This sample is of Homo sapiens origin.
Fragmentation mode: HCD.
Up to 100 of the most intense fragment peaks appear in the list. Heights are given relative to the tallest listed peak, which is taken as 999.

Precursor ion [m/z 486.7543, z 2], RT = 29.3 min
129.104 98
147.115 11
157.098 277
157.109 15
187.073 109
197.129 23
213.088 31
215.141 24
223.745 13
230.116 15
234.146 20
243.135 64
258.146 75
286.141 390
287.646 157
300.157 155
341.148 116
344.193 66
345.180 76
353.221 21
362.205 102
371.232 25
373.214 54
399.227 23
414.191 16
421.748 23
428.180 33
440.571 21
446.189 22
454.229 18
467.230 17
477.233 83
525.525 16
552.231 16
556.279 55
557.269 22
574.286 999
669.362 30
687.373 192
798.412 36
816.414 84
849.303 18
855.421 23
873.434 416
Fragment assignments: 147.115: y1 +K | 234.146: y2 +S | 362.205: y3 +Q | 477.233: y4 +D | 574.286: y5 +P | 287.646: y5(2+) | 687.373: y6 +L | 344.193: y6(2+) | 816.414: y7 +E | 873.434: y8 +G | 157.098: b2 +VG | 286.141: b3 +E | 399.227: b4 +L | 345.180: y3-NH3 | 230.116: y4-H2O(2+) | 556.279: y5-H2O | 669.362: y6-H2O | 855.421: y8-H2O | 129.104: a2 | 258.146: a3 | 371.232: a4 | 187.073: int GE | 213.088: int PD | 215.141: int EL-CO | 243.135: int EL | 300.157: int GEL | 341.148: int PDQ | 428.180: int PDQS | 454.229: int LPDQ
Ranked matches:
1) VGELPDQSK: 99%
Elemental formula: C41H69N11O16
Precursor error: +1.7 ppm
Share of listed intensity explained: 92%
Bonds covered: 8 of 8
Protein match: C-type lectin domain family 4 member M (CLEC4M, Q9H2X3)
Organism: Homo sapiens
Observed mass: 971.494 Da
Stretches of unproven order: none